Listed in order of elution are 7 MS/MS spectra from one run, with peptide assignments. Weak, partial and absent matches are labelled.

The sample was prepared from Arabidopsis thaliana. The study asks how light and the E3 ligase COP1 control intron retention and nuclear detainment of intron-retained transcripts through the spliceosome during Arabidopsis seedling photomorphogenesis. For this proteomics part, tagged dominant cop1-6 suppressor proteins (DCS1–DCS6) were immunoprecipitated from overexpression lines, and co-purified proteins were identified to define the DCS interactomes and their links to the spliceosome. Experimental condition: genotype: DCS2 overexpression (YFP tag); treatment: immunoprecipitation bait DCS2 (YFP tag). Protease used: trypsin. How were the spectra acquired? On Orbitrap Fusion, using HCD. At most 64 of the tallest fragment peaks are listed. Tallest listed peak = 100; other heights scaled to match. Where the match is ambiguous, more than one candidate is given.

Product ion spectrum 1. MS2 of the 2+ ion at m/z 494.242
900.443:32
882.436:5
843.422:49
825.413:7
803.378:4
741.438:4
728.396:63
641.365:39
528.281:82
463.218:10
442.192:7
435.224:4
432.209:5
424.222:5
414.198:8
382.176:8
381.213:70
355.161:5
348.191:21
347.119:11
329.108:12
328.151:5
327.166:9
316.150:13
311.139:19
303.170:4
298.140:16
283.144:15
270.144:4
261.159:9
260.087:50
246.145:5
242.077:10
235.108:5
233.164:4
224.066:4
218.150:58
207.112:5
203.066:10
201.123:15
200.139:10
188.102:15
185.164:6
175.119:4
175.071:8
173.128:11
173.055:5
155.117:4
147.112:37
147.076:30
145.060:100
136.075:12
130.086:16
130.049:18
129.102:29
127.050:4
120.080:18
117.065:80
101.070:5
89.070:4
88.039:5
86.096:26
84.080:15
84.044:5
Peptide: SGDSLFYAK (0.99)
Share of listed intensity explained: 86% | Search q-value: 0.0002 | Specificity: one end was not made by the enzyme
What each peak is:
- y1, 147.11
- y2, 218.15
- y3, 381.21
- y4, 528.28
- y5, 641.37
- y6, 728.40
- y7, 843.42
- y8, 900.44
- b2, 145.06
- b3, 260.09
- b4, 347.12
- y1-H2O, 129.10
- y1-NH3, 130.09
- y2-H2O, 200.14
- y2-NH3, 201.12
- y7-H2O, 825.41
- y8-H2O, 882.44
- b2-H2O, 127.05
- b3-H2O, 242.08
- b4-H2O, 329.11
- b5-H2O, 442.19
- a2, 117.07
- int GD, 173.06
- int DS-CO, 175.07
- int DS, 203.07
- int YA-CO, 207.11
- int LF-CO, 233.16
- int YA, 235.11
- int LF, 261.16
- int FY-CO, 283.14
- int DSL-H2O, 298.14
- int FY, 311.14
- int DSL, 316.15
- int SLF, 348.19
- int FYA, 382.18
- int LFY, 424.22
- int DSLF, 463.22
- immonium K-NH3, 84.08
- immonium L/I, 86.10
- immonium D, 88.04
- immonium F, 120.08
- immonium Y, 136.08

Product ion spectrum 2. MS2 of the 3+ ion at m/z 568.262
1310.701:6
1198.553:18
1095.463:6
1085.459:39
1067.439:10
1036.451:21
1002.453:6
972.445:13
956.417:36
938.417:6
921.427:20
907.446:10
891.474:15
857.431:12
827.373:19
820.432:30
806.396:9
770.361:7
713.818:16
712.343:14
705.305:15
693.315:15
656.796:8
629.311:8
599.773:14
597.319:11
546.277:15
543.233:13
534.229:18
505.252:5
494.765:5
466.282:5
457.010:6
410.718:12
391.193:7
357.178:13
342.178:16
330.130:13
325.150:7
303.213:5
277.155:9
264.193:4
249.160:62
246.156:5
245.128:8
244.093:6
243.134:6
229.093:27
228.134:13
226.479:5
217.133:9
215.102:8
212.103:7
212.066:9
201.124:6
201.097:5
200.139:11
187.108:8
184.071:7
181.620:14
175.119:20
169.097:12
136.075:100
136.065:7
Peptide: YLNNLEEDDMYKR (0.99)
Share of listed intensity explained: 60% | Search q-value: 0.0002 | Specificity: one end was not made by the enzyme
What each peak is:
- y1, 175.12
- y2, 303.21
- y3, 466.28
- y4, 597.32
- y5, 712.34
- y6, 827.37
- y7, 956.42
- y8, 1085.46
- y8++, 543.23
- y9, 1198.55
- y9++, 599.77
- y10++, 656.80
- y11++, 713.82
- y12++, 770.36
- b2, 277.16
- y8-H2O, 1067.44
- y8-H2O++, 534.23
- y11-NH3++, 705.31
- a2, 249.16
- int LN-CO, 200.14
- int NN-CO, 201.10
- int LN, 228.13
- int NN, 229.09
- int LE, 243.13
- int LNN, 342.18
- int NLE, 357.18
- immonium Y, 136.08

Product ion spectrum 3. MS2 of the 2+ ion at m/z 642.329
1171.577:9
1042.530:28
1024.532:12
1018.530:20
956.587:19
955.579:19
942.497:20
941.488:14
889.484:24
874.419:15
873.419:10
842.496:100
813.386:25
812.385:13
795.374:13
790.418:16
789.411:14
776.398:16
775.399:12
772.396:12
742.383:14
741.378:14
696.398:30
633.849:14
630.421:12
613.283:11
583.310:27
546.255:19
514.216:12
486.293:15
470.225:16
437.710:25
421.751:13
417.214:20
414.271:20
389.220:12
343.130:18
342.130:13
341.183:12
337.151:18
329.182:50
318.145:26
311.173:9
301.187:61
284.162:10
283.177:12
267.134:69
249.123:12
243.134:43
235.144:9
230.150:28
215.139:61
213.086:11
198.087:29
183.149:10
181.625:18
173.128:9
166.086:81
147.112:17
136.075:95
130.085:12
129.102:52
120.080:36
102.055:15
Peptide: LETKPGYVETF (0.99)
Share of listed intensity explained: 35% | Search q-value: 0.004 | Specificity: one end was not made by the enzyme
What each peak is:
- y1, 166.09
- y2, 267.13
- y7, 812.39
- b2, 243.13
- b7, 789.41
- y2-H2O, 249.12
- b7-NH3, 772.40
- a2, 215.14
- int KPG, 283.18
- int PGY, 318.15
- int PGYV, 417.21
- int PGYVE, 546.26
- immonium E, 102.06
- immonium F, 120.08
- immonium Y, 136.08

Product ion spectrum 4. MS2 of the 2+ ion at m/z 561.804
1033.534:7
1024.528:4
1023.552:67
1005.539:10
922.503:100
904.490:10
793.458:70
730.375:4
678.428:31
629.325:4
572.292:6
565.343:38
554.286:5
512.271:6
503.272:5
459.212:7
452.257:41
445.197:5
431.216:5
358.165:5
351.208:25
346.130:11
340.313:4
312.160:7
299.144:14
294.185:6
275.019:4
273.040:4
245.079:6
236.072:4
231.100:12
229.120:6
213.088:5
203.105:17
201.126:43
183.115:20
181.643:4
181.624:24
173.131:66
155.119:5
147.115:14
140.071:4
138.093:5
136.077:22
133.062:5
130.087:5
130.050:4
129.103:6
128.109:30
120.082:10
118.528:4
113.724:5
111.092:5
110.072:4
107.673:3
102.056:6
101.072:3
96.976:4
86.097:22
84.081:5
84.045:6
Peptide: VTEDILTGFK (0.99)
Share of listed intensity explained: 77% | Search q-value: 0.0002 | Specificity: one end was not made by the enzyme
What each peak is:
- y1, 147.12
- y2, 294.19
- y3, 351.21
- y4, 452.26
- y5, 565.34
- y6, 678.43
- y7, 793.46
- y8, 922.50
- y9, 1023.55
- b2, 201.13
- b4, 445.20
- y1-H2O, 129.10
- y1-NH3, 130.09
- y8-H2O, 904.49
- y9-H2O, 1005.54
- y9-H2O++, 503.27
- b2-H2O, 183.12
- b3-H2O, 312.16
- a2, 173.13
- int TE-CO, 203.11
- int DI, 229.12
- int TE, 231.10
- int ED, 245.08
- int TED, 346.13
- int EDI, 358.17
- int TEDI, 459.21
- immonium E-H2O, 84.05
- immonium K-NH3, 84.08
- immonium L/I, 86.10
- immonium E, 102.06
- immonium F, 120.08

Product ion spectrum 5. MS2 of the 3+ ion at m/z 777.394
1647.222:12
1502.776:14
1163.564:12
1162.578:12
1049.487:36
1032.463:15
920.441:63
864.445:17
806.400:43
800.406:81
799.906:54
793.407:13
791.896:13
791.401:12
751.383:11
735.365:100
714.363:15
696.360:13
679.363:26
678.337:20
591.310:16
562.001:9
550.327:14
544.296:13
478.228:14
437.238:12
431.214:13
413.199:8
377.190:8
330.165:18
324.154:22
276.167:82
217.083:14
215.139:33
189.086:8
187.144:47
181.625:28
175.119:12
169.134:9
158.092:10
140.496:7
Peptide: TLSELSTPPELLENAGSLSDTR (0.50) / TISELSTPPELLENAGSLSDTR (0.50)
What each peak is, taking the likeliest candidate:
- y1, 175.12
- y2, 276.17
- y4, 478.23
- y5, 591.31
- y6, 678.34
- y7, 735.37
- y8, 806.40
- y9, 920.44
- y10, 1049.49
- y11, 1162.58
- y14++, 751.38
- y15++, 799.91
- b2, 215.14
- b4, 431.21
- b5, 544.30
- y1-NH3, 158.09
- y10-NH3, 1032.46
- y15-NH3++, 791.40
- b4-H2O, 413.20
- b7-H2O, 714.36
- a2, 187.14
- int ST, 189.09
- int SE, 217.08
- int PPE, 324.15
- int LSE, 330.17
- int PPEL, 437.24
- int PPELL, 550.33
- int PPELLE, 679.36
- int PELLEN, 696.36
- y15-NH3++ 13C, 791.90
- y15++ 13C, 800.41

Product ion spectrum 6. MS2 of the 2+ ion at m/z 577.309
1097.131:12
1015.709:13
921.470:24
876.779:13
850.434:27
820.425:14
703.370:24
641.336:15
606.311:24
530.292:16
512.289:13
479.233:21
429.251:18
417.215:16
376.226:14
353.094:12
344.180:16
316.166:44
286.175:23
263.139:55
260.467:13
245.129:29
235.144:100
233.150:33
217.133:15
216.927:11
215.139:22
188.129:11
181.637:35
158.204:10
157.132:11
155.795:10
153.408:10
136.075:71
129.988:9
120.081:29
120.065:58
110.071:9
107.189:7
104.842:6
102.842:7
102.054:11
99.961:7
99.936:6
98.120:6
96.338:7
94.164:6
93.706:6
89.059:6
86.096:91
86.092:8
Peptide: YVLETPFALT (0.99)
Share of listed intensity explained: 69% | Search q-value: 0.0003 | Specificity: one end was not made by the enzyme
What each peak is:
- y1, 120.07
- y2, 233.15
- b2, 263.14
- b3, 376.23
- b5, 606.31
- b6, 703.37
- b7, 850.43
- b8, 921.47
- y1-H2O, 102.05
- y2-H2O, 215.14
- y3-H2O, 286.18
- y5-H2O, 530.29
- b2-H2O, 245.13
- a2, 235.14
- int PFA, 316.17
- int LET, 344.18
- int TPFA, 417.22
- int PFAL, 429.25
- immonium L/I, 86.10
- immonium F, 120.08
- immonium Y, 136.08

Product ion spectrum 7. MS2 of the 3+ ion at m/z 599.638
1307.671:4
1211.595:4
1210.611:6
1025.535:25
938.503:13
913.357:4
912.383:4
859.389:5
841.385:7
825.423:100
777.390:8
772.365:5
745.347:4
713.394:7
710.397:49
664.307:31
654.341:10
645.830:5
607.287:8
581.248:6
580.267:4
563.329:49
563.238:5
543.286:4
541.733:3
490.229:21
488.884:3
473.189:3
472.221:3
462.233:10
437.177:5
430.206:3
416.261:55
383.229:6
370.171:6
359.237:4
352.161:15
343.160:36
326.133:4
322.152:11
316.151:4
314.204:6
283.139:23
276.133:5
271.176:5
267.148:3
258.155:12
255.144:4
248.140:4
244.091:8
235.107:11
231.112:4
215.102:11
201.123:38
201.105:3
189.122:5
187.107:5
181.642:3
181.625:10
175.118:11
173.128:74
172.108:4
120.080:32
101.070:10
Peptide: VDQFPGQSIDFFGALR (0.99)
Share of listed intensity explained: 76% | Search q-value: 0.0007 | Specificity: one end was not made by the enzyme
What each peak is:
- y1, 175.12
- y3, 359.24
- y4, 416.26
- y5, 563.33
- y6, 710.40
- y7, 825.42
- y8, 938.50
- y9, 1025.54
- y11, 1210.61
- y12, 1307.67
- y12++, 654.34
- b2, 215.10
- b3, 343.16
- b4, 490.23
- b7, 772.37
- b8, 859.39
- y2-NH3, 271.18
- y12-NH3++, 645.83
- b3-NH3, 326.13
- b4-H2O, 472.22
- b8-H2O, 841.39
- a2, 187.11
- a4, 462.23
- int SI-CO, 173.13
- int SI, 201.12
- int DQ, 244.09
- int QF-CO, 248.14
- int QF, 276.13
- int PGQ, 283.14
- int SID, 316.15
- int PGQS, 370.17
- int QFPG, 430.21
- immonium Q, 101.07
- immonium F, 120.08